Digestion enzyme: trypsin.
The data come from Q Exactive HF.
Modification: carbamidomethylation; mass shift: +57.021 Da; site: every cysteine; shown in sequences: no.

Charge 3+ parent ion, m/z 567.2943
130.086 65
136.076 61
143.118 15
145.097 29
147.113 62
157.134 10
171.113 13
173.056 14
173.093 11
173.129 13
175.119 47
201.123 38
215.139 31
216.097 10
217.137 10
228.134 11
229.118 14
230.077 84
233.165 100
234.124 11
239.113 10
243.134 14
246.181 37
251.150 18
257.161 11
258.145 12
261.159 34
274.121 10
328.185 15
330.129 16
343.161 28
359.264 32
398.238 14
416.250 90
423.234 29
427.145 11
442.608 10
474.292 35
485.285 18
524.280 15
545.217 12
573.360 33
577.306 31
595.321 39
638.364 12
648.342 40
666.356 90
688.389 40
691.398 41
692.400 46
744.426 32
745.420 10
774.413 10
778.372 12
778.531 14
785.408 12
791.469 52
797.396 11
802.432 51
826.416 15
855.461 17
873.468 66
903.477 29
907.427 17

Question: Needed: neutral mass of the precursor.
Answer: Take the m/z, subtract 1.00728, multiply what remains by 3, and you get 1698.861 Da.

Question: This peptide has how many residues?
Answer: Length: 16 residues.

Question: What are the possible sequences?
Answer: {"TALHTAAMTNDVDLVK": "secure, 99%"}

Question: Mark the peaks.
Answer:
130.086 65 y1-17
136.076 61 none
143.118 15 none
145.097 29 a2
147.113 62 y1
157.134 10 none
171.113 13 none
173.056 14 none
173.093 11 b2
173.129 13 none
175.119 47 none
201.123 38 none
215.139 31 none
216.097 10 none
217.137 10 none
228.134 11 none
229.118 14 none
230.077 84 none
233.165 100 none
234.124 11 none
239.113 10 none
243.134 14 none
246.181 37 y2
251.150 18 none
257.161 11 none
258.145 12 none
261.159 34 none
274.121 10 int(AAM)
328.185 15 int(VDL)
330.129 16 int(DVD)
343.161 28 none
359.264 32 y3
398.238 14 none
416.250 90 none
423.234 29 b4
427.145 11 none
442.608 10 none
474.292 35 y4
485.285 18 none
524.280 15 b5
545.217 12 none
573.360 33 y5
577.306 31 b6-18
595.321 39 b6
638.364 12 a7
648.342 40 b7-18
666.356 90 b7
688.389 40 y6
691.398 41 none
692.400 46 none
744.426 32 none
745.420 10 none
774.413 10 none
778.372 12 none
778.531 14 none
785.408 12 y7-17
791.469 52 none
797.396 11 b8
802.432 51 y7
826.416 15 none
855.461 17 none
873.468 66 none
903.477 29 y8
907.427 17 none

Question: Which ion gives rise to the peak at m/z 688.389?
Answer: The ion y6 gives the peak at m/z 688.389; it corresponds to the last 6 residues (DVDLVK), charge 1+.

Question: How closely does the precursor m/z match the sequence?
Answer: The calculated m/z comes out at 567.2943, for an error of 0.0 ppm.

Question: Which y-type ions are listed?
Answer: y1, y2, y3, y4, y5, y6, y7 and y8.

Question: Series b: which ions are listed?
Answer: b2, b4, b5, b6, b7 and b8.